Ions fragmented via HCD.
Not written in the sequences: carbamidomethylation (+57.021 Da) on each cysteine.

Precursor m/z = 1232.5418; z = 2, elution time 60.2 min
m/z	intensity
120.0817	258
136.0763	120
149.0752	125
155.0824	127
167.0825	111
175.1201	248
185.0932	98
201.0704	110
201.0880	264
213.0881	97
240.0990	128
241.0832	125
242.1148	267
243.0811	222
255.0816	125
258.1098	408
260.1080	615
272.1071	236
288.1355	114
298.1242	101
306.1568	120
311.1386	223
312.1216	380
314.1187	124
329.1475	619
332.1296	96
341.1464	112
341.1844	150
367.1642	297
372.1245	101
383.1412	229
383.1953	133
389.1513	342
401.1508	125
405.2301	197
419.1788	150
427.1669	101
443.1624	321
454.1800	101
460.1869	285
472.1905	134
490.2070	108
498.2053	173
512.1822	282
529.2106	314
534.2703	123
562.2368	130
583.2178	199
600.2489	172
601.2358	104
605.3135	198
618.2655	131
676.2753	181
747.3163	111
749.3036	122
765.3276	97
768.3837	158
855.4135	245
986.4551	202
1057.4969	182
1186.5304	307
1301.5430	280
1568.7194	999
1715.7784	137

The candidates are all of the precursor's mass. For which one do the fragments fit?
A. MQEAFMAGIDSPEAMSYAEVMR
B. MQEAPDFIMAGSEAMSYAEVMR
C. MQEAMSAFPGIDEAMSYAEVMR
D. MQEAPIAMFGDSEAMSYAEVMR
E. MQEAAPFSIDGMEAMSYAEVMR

Answer: C, MQEAMSAFPGIDEAMSYAEVMR.

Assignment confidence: 0.99
Fragment assignments:
120.0817 → Imm-F
136.0763 → Imm-Y
155.0824 → PG internal
175.1201 → y1
201.0880 → EA internal
240.0990 → QE-H2O internal
243.0811 → b2-NH3
258.1098 → QE internal
260.1080 → b2
306.1568 → y2
311.1386 → QEA-H2O internal
314.1187 → EAM-H2O internal
329.1475 → QEA internal
332.1296 → EAM internal
372.1245 → b3-NH3
383.1953 → PGID internal
389.1513 → b3
405.2301 → y3
443.1624 → b4-NH3
460.1869 → b4
534.2703 → y4
605.3135 → y5
749.3036 → b7
768.3837 → y6
855.4135 → y7
986.4551 → y8
1057.4969 → y9
1186.5304 → y10
1301.5430 → y11
1568.7194 → y14
1715.7784 → y15